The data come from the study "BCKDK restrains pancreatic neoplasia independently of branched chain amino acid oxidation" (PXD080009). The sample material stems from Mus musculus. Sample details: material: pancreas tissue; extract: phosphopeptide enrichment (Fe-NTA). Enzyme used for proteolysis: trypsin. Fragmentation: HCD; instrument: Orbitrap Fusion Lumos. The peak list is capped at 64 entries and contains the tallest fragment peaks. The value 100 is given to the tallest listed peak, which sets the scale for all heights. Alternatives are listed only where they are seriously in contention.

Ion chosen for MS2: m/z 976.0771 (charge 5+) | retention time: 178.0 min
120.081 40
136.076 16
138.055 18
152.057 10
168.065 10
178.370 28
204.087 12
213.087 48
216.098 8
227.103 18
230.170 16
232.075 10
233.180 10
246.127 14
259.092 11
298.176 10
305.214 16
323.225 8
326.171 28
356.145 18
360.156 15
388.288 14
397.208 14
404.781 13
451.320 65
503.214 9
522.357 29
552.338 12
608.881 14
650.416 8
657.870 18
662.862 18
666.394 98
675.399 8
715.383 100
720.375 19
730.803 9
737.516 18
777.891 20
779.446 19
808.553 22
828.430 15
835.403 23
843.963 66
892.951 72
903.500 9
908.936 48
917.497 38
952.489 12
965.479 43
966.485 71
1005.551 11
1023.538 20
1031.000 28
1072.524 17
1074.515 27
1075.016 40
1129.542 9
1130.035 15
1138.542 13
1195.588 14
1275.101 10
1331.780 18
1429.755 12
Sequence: (tmtpro)-K(tmtpro)APS(ph)EIDPEEFPDLAC(cam)LQSMIFDDDRYPEEQAK(tmtpro)
Conf.: 0.99
Formula: C193[13C]21H331N44[15N]6O72PS2 | Precursor error: +0.2 ppm | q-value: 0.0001 | Protein match: Tetratricopeptide repeat protein 4 (Ttc4, Q8R3H9) | Organism: Mus musculus
Fragment matches: b(7)(2+) = 715.383 | b(7)-98(2+) = 666.394 | b(10)(2+) = 892.951 | b(11)(2+) = 966.485 | b(10)-98(2+) = 843.963 | y(1) = 451.320 | int. DP = 213.087 | y(12)(2+) = 908.936 | y(13)(2+) = 965.479 | y(15)(2+) M+1 = 1075.016 | imm F = 120.081 | b(11)-98(2+) = 917.497 | y(2) = 522.357 | int. IDP = 326.171 | y(14)(2+) = 1031.000 | y(15)(2+) = 1074.515 | y(11)(2+) = 835.403 | b(2) = 808.553 | y(10)(2+) = 777.891 | b(13)-98(2+) = 1023.538 | y(9)(2+) = 720.375 | b(1) = 737.516 | int. PEE = 356.145 | y(8)(2+) = 662.862 | b(7)-98 = 1331.780 | b(6)(2+) = 657.870 | int. PE = 227.103 | b(13)(2+) = 1072.524 | imm Y = 136.076 | intact tag = 305.214 | b(9)(2+) = 828.430 | int. FPD = 360.156 | y(16)-17(2+) = 1130.035 | b(6)-98(2+) = 608.881 | int. PDLA = 397.208 | y(16)(2+) = 1138.542 | b(2)(2+) = 404.781 | b(5)-98(2+) = 552.338 | b(7) = 1429.755 | int. EE = 259.092 | y(6) = 1005.551 | y(18)(2+) = 1275.101 | int. AC(cam) = 232.075 | y(16)-18(2+) = 1129.542 | int. PEEF = 503.214 | int. QS = 216.098 | y(3) = 650.416